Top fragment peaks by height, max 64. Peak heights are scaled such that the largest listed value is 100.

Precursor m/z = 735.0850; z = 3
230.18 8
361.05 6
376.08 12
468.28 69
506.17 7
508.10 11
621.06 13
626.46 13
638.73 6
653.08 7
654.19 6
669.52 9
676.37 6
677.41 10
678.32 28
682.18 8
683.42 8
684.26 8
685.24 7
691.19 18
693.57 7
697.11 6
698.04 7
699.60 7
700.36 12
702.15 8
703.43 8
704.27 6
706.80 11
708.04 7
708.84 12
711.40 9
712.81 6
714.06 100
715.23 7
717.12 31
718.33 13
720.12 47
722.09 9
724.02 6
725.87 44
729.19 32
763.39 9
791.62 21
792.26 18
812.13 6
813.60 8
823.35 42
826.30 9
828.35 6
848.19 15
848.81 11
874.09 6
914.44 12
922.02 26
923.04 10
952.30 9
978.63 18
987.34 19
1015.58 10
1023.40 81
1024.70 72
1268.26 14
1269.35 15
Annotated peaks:
- 361.05: b1
- 376.08: y1
- 468.28: b7(2+) or y4(2+)
- 508.10: b2
- 621.06: b3
- 678.32: y7(2+) or b4
- 717.12: b5-H2O
- 729.19: p-H2O(3+)
- 763.39: y9(2+)
- 791.62: y10(2+)
- 848.81: y11(2+)
- 914.44: b12(2+)
- 922.02: y12(2+)
- 1268.26: b9
Ranked matches:
- [TMT6plex]-MFIGGLSW[Dioxidation]DTTK[TMT6plex]K[TMT6plex] - favoured, 80%
Precursor neutral mass: 2202.233 Da

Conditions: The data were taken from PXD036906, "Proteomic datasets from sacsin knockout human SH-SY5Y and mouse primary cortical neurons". The sample is from Mus musculus. The sample was digested using trypsin. Fragmented by CID. Fragments were measured at unit resolution, so match them within 0.5 m/z.